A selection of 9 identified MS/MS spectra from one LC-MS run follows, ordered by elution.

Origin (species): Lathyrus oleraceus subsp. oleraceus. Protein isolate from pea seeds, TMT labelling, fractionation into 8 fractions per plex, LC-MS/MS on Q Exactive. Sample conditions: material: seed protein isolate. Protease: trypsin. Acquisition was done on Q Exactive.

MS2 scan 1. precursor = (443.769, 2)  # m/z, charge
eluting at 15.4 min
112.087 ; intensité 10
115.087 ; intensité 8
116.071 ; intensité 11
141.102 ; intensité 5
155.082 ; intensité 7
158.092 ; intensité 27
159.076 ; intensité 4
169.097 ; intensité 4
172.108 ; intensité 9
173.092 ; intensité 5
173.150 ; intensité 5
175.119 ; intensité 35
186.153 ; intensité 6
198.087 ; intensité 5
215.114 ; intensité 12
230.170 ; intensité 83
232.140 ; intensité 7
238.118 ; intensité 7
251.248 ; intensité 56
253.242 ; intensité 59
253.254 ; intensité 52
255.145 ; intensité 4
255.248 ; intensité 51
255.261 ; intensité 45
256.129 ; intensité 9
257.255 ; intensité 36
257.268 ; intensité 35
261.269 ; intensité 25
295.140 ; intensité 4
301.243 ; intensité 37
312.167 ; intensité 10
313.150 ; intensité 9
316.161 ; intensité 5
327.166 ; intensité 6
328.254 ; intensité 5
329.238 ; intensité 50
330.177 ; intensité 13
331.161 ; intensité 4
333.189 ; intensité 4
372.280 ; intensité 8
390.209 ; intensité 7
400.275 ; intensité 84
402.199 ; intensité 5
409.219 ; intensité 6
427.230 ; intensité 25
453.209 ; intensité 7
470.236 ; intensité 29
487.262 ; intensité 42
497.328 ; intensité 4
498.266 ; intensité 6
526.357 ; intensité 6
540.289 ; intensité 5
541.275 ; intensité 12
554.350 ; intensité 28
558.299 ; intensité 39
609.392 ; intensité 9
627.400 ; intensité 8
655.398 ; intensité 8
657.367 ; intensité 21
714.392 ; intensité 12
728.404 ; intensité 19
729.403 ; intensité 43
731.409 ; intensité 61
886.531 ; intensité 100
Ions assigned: y1 = 175.119 | y2 = 232.140 | y3 = 333.189 | y4 = 390.209 | y5 = 487.262 | y6 = 558.299 | b1 = 329.238 | b2 = 400.275 | b3 = 497.328 | b4 = 554.350 | b5 = 655.398 | y1-NH3 = 158.092 | y2-NH3 = 215.114 | y3-NH3 = 316.161 | y5-NH3 = 470.236 | y6-H2O = 540.289 | y6-NH3 = 541.275 | a1 = 301.243 | a2 = 372.280 | a4 = 526.357 | a5 = 627.400 | precursor = 886.531 | PGT-H2O internal = 238.118 | PGT internal = 256.129 | PGTG internal = 313.150 | APGT internal = 327.166 | imm. R-NH3 = 112.087 | cleaved tag = 230.170
Putative peptide: [TMT6plex]-VAPGTGR (confidence 0.99)
Modifications: a TMT 6/10/11-plex tag on the N-terminus
Molecular formula: C35[13C]4H68N11[15N]O11
Matched intensity: 50%
Observed mass: 885.523 Da

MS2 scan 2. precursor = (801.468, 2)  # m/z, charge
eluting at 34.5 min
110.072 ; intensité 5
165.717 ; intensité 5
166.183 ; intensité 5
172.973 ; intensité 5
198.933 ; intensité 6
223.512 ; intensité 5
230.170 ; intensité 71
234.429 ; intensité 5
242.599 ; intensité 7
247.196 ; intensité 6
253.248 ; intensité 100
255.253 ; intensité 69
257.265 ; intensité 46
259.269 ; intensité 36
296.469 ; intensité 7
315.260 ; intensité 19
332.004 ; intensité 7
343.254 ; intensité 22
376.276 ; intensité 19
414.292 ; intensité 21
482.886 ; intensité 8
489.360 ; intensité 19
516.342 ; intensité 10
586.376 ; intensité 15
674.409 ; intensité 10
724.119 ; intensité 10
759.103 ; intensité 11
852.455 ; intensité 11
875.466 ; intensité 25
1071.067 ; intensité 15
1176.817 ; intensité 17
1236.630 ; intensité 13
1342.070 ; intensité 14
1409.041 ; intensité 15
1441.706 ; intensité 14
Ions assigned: y1 = 376.276 | y2 = 489.360 | b1 = 343.254 | b2 = 414.292 | b4 = 586.376 | b7 = 875.466 | a1 = 315.260 | imm. H = 110.072 | cleaved tag = 230.170
Putative peptide: [TMT6plex]-LATASSDHTIK[TMT6plex] (confidence 0.99)
Modifications: a TMT 6/10/11-plex tag on the N-terminus and a TMT 6/10/11-plex tag on K11
Molecular formula: C64[13C]8H122N16[15N]2O22
Matched intensity: 32%
Observed mass: 1600.921 Da

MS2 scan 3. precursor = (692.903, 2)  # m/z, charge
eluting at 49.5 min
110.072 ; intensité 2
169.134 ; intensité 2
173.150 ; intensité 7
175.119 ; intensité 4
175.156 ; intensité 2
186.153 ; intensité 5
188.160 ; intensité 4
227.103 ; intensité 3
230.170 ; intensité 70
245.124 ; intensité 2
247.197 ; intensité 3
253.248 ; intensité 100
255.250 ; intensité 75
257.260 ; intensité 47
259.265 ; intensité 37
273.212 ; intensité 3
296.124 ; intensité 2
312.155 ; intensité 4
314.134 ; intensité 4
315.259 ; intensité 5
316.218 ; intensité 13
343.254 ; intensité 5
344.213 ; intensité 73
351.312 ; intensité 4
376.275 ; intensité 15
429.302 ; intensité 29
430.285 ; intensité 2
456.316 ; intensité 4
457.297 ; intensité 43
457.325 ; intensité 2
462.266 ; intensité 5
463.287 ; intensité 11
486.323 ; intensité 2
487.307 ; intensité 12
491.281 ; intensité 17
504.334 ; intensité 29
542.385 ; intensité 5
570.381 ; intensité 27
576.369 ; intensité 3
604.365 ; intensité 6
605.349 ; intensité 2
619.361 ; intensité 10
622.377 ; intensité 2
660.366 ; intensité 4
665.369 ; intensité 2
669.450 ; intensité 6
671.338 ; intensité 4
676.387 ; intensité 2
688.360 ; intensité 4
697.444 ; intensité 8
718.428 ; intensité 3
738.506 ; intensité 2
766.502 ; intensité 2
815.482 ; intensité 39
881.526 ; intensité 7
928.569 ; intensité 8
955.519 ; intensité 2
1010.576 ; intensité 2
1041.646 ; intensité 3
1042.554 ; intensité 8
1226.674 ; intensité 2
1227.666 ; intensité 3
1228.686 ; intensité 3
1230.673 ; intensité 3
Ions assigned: y1 = 175.119 | y4 = 462.266 | y6 = 688.360 | y9 = 955.519 | y10 = 1042.554 | b1 = 343.254 | b2 = 430.285 | b3 = 487.307 | b5 = 697.444 | b8 = 1010.576 | y2-NH3 = 245.124 | y6-NH3 = 671.338 | a1 = 315.259 | a5 = 669.450 | cleaved tag = 230.170
Putative peptide: [TMT6plex]-ISGPIPESISR (confidence 0.90)
Modifications: a TMT 6/10/11-plex tag on the N-terminus
Molecular formula: C58[13C]4H106N15[15N]O19
Matched intensity: 17%
Observed mass: 1383.791 Da
Further peaks fit a co-eluting peptide: [TMT6plex]-NILPVDQK[TMT6plex], 2+, precursor 692.93. Ions: y1 = 376.275 | b2 = 457.297 | y2 = 504.334 | b3 = 570.381 | y3 = 619.361 | y4 = 718.428 | b5 = 766.502 | y5 = 815.482 | b6 = 881.526 | y6 = 928.569 | y7 = 1041.646

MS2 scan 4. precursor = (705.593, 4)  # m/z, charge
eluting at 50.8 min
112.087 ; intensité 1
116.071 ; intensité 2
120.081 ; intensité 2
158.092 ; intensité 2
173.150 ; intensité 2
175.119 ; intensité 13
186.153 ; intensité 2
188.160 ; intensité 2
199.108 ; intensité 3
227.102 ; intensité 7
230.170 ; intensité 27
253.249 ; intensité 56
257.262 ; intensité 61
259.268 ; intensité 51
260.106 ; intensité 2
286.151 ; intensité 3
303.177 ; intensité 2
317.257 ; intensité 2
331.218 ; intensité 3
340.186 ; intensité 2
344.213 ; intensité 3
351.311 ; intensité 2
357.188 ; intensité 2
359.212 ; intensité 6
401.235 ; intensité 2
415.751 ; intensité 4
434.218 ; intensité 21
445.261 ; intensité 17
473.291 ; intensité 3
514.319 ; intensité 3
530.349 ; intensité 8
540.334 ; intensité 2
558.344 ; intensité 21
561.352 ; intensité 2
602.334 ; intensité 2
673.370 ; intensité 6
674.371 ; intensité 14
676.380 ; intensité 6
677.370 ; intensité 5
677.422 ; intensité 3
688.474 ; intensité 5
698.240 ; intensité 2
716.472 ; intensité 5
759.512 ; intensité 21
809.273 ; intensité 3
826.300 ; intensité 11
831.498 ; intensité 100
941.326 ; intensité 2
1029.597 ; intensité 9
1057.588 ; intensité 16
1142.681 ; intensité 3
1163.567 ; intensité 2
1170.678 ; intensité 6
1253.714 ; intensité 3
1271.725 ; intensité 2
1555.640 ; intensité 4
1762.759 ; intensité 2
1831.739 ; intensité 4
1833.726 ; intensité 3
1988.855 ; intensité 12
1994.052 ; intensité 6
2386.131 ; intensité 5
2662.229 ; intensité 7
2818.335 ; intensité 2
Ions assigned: y1 = 175.119 | y2 = 303.177 | y3 = 434.218 | y5 = 698.240 | y6 = 826.300 | y7 = 941.326 | y12 = 1762.759 | y14 = 1988.855 | b1 = 359.212 | b2 = 716.472 | b3 = 831.498 | b5 = 1057.588 | b6 = 1170.678 | b7 = 1271.725 | b11 = 1994.052 | b14 = 2386.131 | y1-NH3 = 158.092 | y2-NH3 = 286.151 | y6-NH3 = 809.273 | b7-H2O = 1253.714 | a1 = 331.218 | a2 = 688.474 | a5 = 1029.597 | a6 = 1142.681 | PEL internal = 340.186 | imm. R-NH3 = 112.087 | cleaved tag = 230.170
Putative peptide: [+229.1629]-EK[+229.1629]DPELTTC[+45.9877]K[+229.1629]DQC[+45.9877]DMQR (confidence 0.90)
Observed mass: 2818.343 Da

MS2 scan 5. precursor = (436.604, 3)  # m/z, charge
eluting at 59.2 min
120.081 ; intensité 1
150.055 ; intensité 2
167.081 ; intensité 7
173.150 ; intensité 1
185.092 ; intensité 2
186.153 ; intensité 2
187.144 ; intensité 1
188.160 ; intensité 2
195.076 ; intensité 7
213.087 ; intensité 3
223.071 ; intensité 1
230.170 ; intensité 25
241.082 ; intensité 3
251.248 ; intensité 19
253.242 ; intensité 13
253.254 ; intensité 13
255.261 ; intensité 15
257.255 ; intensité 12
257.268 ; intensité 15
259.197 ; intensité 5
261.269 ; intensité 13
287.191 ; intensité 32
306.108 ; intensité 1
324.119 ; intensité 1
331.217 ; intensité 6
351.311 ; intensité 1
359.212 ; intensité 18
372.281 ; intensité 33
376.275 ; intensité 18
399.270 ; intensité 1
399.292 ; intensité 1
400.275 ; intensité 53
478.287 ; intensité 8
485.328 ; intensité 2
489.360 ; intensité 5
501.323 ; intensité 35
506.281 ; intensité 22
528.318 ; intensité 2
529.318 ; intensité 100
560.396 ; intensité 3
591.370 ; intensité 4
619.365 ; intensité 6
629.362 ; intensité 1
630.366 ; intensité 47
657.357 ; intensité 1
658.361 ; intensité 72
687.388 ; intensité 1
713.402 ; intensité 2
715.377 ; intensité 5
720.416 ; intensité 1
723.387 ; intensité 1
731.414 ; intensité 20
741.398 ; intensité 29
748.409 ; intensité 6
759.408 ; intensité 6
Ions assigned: y1 = 376.275 | y2 = 489.360 | y3 = 560.396 | b1 = 359.212 | b2 = 506.281 | b3 = 619.365 | b4 = 748.409 | a1 = 331.217 | a2 = 478.287 | a3 = 591.370 | a4 = 720.416 | imm. F = 120.081 | cleaved tag = 230.170
Putative peptide: [TMT6plex]-EFIEALK[TMT6plex] (confidence 0.90)
Modifications: a TMT 6/10/11-plex tag on the N-terminus and a TMT 6/10/11-plex tag on K7
Molecular formula: C56[13C]8H104N10[15N]2O16
Matched intensity: 18%
Observed mass: 1306.790 Da

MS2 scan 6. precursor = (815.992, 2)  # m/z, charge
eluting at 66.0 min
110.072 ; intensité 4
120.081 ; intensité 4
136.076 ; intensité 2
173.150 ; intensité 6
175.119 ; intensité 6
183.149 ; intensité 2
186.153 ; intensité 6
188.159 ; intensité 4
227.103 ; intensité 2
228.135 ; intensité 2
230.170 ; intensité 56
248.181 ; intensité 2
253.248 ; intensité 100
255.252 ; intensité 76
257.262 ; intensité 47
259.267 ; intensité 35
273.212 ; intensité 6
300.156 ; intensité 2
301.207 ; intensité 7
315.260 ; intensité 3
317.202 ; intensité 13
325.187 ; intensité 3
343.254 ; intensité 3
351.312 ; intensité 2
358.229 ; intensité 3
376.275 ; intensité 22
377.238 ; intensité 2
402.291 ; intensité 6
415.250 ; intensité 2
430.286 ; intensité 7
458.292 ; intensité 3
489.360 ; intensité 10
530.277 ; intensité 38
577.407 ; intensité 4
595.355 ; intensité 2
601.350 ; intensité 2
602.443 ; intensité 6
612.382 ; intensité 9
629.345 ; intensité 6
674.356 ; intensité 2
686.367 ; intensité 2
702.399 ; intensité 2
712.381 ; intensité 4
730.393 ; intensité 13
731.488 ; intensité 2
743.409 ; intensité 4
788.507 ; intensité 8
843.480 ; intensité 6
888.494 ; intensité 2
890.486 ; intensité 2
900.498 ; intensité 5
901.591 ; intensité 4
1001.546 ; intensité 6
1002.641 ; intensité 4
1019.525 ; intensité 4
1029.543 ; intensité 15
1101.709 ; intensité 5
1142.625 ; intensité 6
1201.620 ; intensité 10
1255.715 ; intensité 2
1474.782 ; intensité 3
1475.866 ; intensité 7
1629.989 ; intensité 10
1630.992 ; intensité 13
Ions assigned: y1 = 376.275 | y2 = 489.360 | y3 = 602.443 | y4 = 731.488 | y5 = 788.507 | y6 = 901.591 | y7 = 1002.641 | y8 = 1101.709 | b1 = 301.207 | b2 = 358.229 | b3 = 415.250 | b4 = 530.277 | b5 = 629.345 | b6 = 730.393 | b7 = 843.480 | b8 = 900.498 | b9 = 1029.543 | b10 = 1142.625 | b11 = 1255.715 | b6-H2O = 712.381 | a1 = 273.212 | a5 = 601.350 | a6 = 702.399 | a9 = 1001.546 | LGE internal = 300.156 | cleaved tag = 230.170
Putative peptide: [TMT6plex]-AGGDVTLGELLK[TMT6plex] (confidence 0.99)
Modifications: a TMT 6/10/11-plex tag on the N-terminus and a TMT 6/10/11-plex tag on K12
Molecular formula: C67[13C]8H129N15[15N]2O22
Matched intensity: 37%
Observed mass: 1629.969 Da

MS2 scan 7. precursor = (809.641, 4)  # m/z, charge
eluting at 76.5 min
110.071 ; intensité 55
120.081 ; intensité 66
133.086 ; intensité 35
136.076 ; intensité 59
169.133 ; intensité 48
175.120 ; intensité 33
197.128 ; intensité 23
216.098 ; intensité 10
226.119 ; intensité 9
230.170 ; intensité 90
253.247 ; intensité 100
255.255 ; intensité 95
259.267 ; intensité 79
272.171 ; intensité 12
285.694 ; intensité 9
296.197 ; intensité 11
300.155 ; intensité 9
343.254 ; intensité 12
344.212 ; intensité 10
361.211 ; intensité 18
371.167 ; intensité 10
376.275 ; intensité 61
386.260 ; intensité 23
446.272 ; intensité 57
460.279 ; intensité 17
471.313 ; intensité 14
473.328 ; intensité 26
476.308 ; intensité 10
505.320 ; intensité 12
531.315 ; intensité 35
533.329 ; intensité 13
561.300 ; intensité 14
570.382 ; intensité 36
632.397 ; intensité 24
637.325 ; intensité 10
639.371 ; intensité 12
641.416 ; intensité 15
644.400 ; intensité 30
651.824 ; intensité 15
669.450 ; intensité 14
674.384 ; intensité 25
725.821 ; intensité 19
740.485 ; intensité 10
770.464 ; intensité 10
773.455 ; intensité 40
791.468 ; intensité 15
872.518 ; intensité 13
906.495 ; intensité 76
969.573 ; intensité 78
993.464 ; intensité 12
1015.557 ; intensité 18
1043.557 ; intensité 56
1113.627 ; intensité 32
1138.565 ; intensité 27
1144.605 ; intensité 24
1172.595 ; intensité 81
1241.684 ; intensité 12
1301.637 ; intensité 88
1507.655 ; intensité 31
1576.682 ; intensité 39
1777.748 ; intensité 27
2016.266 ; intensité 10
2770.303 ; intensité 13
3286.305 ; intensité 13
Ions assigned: y1 = 175.120 | y4 = 446.272 | y5 = 561.300 | y6 = 674.384 | y7 = 773.455 | y8 = 872.518 | y9 = 969.573 | y11 = 1113.627 | y13 = 1241.684 | b1 = 361.211 | b2 = 460.279 | b3 = 531.315 | b4 = 644.400 | b5 = 791.468 | b6 = 906.495 | b7 = 1043.557 | b8 = 1172.595 | b9 = 1301.637 | b10++ = 725.821 | b11 = 1507.655 | b12-H2O = 1576.682 | b14-H2O = 1777.748 | a7 = 1015.557 | a8 = 1144.605 | PV-CO internal = 169.133 | PV internal = 197.128 | AGS internal = 216.098 | PVV internal = 296.197 | LDA internal = 300.155 | imm. H = 110.071 | imm. F = 120.081 | cleaved tag = 230.170
Putative peptide: [+229.1629]-MVALFDHEEC[+45.9877]GSNSAQGAGSPVVLDALSR (confidence 0.90)
Observed mass: 3234.535 Da

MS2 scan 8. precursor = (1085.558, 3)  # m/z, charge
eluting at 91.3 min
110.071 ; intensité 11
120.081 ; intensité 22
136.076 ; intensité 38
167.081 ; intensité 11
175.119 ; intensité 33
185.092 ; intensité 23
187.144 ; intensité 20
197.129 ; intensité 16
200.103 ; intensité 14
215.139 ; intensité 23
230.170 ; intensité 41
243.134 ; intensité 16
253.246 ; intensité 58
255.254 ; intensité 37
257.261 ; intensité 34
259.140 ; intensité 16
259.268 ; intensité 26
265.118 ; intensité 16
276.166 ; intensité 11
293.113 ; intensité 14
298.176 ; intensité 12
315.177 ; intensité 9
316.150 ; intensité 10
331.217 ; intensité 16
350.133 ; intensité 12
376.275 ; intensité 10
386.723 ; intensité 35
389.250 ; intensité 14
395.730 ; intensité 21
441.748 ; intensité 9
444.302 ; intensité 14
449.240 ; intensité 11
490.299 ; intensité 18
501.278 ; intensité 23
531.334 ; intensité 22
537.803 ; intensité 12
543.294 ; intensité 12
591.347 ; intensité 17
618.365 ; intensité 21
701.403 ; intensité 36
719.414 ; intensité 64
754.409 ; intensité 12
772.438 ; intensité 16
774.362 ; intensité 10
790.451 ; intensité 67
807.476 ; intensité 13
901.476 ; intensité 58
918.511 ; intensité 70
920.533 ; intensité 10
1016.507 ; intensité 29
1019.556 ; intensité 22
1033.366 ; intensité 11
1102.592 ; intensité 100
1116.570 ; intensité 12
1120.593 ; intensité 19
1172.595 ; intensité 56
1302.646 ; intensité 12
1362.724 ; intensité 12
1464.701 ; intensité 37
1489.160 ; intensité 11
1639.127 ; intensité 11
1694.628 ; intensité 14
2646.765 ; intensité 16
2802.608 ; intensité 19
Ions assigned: y1 = 175.119 | y2 = 276.166 | y3 = 389.250 | y4 = 490.299 | y5 = 591.347 | y6 = 754.409 | y7 = 901.476 | y8 = 1016.507 | y10 = 1172.595 | y12 = 1464.701 | b1 = 331.217 | b2 = 444.302 | b3 = 531.334 | b4 = 618.365 | b5 = 719.414 | b6 = 790.451 | b7 = 918.511 | b8 = 1019.556 | b11 = 1362.724 | y2-NH3 = 259.140 | b5-H2O = 701.403 | b6-H2O = 772.438 | b9-H2O = 1102.592 | TI-CO internal = 187.144 | TI-H2O internal = 197.129 | AQ internal = 200.103 | TI internal = 215.139 | IE internal = 243.134 | YT internal = 265.118 | YE internal = 293.113 | IDS internal = 316.150 | YEG internal = 350.133 | imm. F = 120.081 | imm. Y = 136.076 | cleaved tag = 230.170
Putative peptide: [TMT6plex]-TLSSTAQTTIEIDSLYEGVDFYTTITR (confidence 0.99)
Modifications: a TMT 6/10/11-plex tag on the N-terminus
Molecular formula: C141[13C]4H229N32[15N]O51
Matched intensity: 66%
Observed mass: 3253.652 Da

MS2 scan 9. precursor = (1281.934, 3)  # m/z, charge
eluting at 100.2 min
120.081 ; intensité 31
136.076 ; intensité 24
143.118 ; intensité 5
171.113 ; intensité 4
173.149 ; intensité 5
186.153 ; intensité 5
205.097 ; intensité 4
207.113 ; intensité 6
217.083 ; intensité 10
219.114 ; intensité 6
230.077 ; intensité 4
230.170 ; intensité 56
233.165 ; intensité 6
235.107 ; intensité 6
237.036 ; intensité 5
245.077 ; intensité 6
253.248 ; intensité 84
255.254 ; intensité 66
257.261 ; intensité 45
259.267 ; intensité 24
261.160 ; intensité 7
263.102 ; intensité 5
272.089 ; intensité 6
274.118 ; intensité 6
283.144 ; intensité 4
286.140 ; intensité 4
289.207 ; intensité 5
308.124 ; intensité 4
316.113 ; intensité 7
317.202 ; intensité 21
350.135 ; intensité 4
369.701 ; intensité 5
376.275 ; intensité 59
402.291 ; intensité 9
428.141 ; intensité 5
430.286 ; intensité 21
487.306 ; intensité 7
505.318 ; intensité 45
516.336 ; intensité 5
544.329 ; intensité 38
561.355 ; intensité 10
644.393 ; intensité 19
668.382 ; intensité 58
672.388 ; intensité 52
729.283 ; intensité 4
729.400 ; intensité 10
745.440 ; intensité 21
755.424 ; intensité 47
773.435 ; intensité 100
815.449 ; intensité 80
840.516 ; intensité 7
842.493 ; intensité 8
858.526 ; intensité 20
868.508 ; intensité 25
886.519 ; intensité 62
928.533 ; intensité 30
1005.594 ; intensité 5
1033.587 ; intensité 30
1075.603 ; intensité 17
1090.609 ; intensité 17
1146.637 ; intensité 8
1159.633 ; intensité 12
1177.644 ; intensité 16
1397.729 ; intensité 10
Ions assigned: y1 = 376.275 | y2 = 505.318 | y3 = 668.382 | y4 = 815.449 | y5 = 928.533 | y6 = 1075.603 | y7 = 1146.637 | b1 = 317.202 | b2 = 430.286 | b3 = 544.329 | b4 = 672.388 | b5 = 773.435 | b6 = 886.519 | b7 = 1033.587 | b8 = 1090.609 | b9 = 1177.644 | b11 = 1397.729 | y2-H2O = 487.306 | b5-H2O = 755.424 | b6-H2O = 868.508 | b9-H2O = 1159.633 | a1 = 289.207 | a2 = 402.291 | a3 = 516.336 | a4 = 644.393 | a5 = 745.440 | a6 = 858.526 | a7 = 1005.594 | GI-CO internal = 143.118 | GI internal = 171.113 | FG internal = 205.097 | SF-CO internal = 207.113 | DT internal = 217.083 | AF internal = 219.114 | DN internal = 230.077 | IF-CO internal = 233.165 | SF internal = 235.107 | C[+45.9877]S internal = 237.036 | DE internal = 245.077 | IF internal = 261.160 | FD internal = 263.102 | GID internal = 286.140 | GSY internal = 308.124 | DEA internal = 316.113 | SFD internal = 350.135 | imm. F = 120.081 | imm. Y = 136.076 | cleaved tag = 230.170
Putative peptide: [+229.1629]-SLNQTIFGSYGIDC[+45.9877]SFDTDNDEAFIFYEK[+229.1629] (confidence 0.90)
Observed mass: 3842.780 Da